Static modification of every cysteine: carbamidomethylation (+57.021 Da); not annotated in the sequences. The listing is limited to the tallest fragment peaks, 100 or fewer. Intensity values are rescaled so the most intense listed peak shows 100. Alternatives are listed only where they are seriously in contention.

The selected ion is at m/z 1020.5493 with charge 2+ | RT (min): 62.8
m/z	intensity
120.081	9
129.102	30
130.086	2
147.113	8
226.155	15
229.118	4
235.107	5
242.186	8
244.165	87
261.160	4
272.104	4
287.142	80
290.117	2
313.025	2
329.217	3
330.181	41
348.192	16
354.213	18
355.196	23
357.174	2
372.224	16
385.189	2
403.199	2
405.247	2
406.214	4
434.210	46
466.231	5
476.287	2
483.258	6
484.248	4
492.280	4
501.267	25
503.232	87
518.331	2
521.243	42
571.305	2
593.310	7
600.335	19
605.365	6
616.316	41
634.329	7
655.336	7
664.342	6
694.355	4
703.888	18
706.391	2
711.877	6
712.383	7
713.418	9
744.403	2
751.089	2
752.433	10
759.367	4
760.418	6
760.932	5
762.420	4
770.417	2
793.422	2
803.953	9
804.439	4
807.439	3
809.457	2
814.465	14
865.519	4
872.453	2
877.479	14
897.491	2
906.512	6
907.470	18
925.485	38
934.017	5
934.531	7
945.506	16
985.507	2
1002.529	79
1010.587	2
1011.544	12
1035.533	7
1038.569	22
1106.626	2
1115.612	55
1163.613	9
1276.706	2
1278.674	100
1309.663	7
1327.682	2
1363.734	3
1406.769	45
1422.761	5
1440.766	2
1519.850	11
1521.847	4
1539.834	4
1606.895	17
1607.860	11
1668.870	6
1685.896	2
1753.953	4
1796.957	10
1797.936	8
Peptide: (ac)-MLFSLKYLGMTLVEQPK
Certainty: firm, 99%
Chemical formula: C95H154N20O25S2 | Calculated monoisotopic mass: 2039.0835 Da | Error: +0.2 ppm | Matched intensity: 89% | Bond coverage: 16 of 16 | Organism: Homo sapiens
Assigned peaks:
| m/z | ion |
|---|---|
| 120.081 | F immonium |
| 129.102 | y1-H2O |
| 130.086 | y1-NH3 |
| 147.113 | y1 |
| 226.155 | y2-H2O |
| 229.118 | int(VE) |
| 235.107 | int(FS) |
| 242.186 | int(LK) |
| 244.165 | y2 |
| 261.160 | int(LF) |
| 272.104 | int(GMT-H2O) |
| 287.142 | b2 |
| 290.117 | int(GMT) |
| 329.217 | int(SLK) |
| 330.181 | int(LFS-H2O) |
| 348.192 | int(LFS) |
| 354.213 | y3-H2O |
| 355.196 | y3-NH3 |
| 357.174 | int(VEQ) |
| 372.224 | y3 |
| 403.199 | int(LGMT) |
| 405.247 | int(LKY) |
| 406.214 | a3 |
| 434.210 | b3 |
| 476.287 | int(FSLK) |
| 483.258 | y4-H2O |
| 492.280 | int(SLKY) |
| 501.267 | y4 |
| 503.232 | b4-H2O |
| 518.331 | int(LKYL) |
| 521.243 | b4 |
| 600.335 | y5 |
| 616.316 | b5-H2O |
| 634.329 | b5 |
| 655.336 | b11-H2O^2 |
| 664.342 | b11^2 |
| 703.888 | y12^2 |
| 711.877 | b12-H2O^2 |
| 712.383 | b12-H2O^2 iso1 |
| 713.418 | y6 |
| 762.420 | b6 |
| 770.417 | b13^2 |
| 803.953 | y14^2 |
| 814.465 | y7 |
| 877.479 | y15^2 |
| 897.491 | a7 |
| 907.470 | b7-H2O |
| 925.485 | b7 |
| 934.017 | y16^2 |
| 945.506 | y8 |
| 985.507 | y9-NH3 |
| 1002.529 | y9 |
| 1011.544 | precursor-H2O^2 |
| 1038.569 | b8 |
| 1115.612 | y10 |
| 1278.674 | y11 |
| 1309.663 | b11-H2O |
| 1327.682 | b11 |
| 1406.769 | y12 |
| 1422.761 | b12-H2O |
| 1440.766 | b12 |
| 1519.850 | y13 |
| 1539.834 | b13 |
| 1606.895 | y14 |
| 1668.870 | b14 |
| 1753.953 | y15 |

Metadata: In terms of species, the sample is from Homo sapiens. These are HCD spectra.